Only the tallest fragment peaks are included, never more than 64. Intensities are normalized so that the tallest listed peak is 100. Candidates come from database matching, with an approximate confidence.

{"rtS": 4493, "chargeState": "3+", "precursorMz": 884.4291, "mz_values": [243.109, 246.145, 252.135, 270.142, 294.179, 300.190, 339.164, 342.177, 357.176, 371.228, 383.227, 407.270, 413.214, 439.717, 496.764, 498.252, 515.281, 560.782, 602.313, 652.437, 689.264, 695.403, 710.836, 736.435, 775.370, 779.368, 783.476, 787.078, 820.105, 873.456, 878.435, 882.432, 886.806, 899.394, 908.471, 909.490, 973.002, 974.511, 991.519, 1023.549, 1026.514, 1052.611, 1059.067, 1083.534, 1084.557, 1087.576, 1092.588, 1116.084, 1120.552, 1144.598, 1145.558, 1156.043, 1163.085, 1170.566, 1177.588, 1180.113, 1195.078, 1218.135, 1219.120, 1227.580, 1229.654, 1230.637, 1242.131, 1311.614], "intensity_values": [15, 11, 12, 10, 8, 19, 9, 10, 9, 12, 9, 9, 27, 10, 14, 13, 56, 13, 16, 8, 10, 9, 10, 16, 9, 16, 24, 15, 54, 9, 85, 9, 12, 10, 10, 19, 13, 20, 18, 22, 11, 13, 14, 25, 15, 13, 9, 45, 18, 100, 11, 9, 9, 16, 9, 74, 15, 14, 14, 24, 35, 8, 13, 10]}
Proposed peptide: NQVAPIIDDTEDLGSGFDDIEIFK, probability 90%
Modified residues: none | Elemental formula: C117H179N27O43 | Error: +0.2 ppm | Matched intensity: 13% | Backbone bonds with an ion: 10 of 23 | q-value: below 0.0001
Annotated peaks: 294.18 = y2 +FK | 1026.51 = y8 | 1083.53 = y9 +G | 1170.57 = y10 +S | 1227.58 = y11 +G | 243.11 = b2 +NQ | 342.18 = b3 +V | 413.21 = b4 +A | 736.44 = b7 +PII | 1311.61 = b12

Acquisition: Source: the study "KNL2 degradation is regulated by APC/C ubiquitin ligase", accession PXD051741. The biological source of the sample is Arabidopsis thaliana. Sample details: extract: IgG bead affinity purification, in-gel tryptic digest. Digestion was done with trypsin. Data were collected on maXis.